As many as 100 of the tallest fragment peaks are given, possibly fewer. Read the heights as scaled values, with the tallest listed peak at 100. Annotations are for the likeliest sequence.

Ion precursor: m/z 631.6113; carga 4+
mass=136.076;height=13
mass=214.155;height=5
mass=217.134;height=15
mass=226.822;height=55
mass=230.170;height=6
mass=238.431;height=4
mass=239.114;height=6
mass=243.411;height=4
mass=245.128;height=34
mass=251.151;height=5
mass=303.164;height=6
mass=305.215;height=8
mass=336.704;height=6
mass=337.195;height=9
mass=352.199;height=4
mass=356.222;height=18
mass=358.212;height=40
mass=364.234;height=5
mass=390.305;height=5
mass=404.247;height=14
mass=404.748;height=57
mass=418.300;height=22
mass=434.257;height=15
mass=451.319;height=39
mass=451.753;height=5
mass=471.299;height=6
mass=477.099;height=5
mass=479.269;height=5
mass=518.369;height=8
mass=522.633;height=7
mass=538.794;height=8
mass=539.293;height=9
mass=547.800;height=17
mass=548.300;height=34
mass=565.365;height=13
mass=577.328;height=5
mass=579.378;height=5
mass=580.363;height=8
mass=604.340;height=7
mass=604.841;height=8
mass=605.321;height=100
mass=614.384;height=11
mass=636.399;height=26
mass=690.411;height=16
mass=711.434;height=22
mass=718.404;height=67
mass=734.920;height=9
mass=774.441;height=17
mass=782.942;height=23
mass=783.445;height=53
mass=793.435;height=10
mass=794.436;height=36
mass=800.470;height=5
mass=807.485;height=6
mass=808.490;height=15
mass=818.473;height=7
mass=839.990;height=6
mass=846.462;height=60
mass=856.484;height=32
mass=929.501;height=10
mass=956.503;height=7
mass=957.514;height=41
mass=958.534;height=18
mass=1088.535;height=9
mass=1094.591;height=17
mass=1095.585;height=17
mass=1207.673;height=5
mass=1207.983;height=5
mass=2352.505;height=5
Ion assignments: 451.32 = y1 | 579.38 = y2 | 636.40 = y3 | 856.48 = y5 | 479.27 = y6^2 | 1094.59 = y7 | 547.80 = y7^2 | 1207.67 = y8 | 604.34 = y8^2 | 782.94 = y11^2 | 434.26 = b1 | 548.30 = b2 | 605.32 = b3 | 718.40 = b4 | 846.46 = b5 | 538.79 = y7-H2O^2 | 577.33 = a3 | 690.41 = a4 | 818.47 = a5 | 217.13 = int PF-CO | 239.11 = int HT | 245.13 = int PF | 251.15 = int IH | 352.20 = int IHT | 358.21 = int IPF | 364.23 = int IIH | 471.30 = int IPFI | 136.08 = Imm-Y | 305.22 = whole tag | 539.29 = y7-H2O^2 13C | 604.84 = y8^2 13C | 1095.59 = y7 13C
Top hit: (+304.21)-ENGLQIPFIIHTGYGQK(+304.21)
ID confidence: 0.99
Share of listed intensity explained: 55%
Observed mass: 2522.416 Da
Residues whose order the peaks leave open: P7-I9, G13-Y14

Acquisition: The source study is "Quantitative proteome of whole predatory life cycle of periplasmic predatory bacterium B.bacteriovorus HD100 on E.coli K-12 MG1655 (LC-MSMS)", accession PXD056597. Species: Bdellovibrio bacteriovorus HD100. The sample: strain: HD100 and K-12 MG1655; material: cell pellet; genotype: wild type; medium: Ca/HEPES buffer. Proteins were subjected to digestion with trypsin. Mass spectrometer: Orbitrap Fusion Lumos.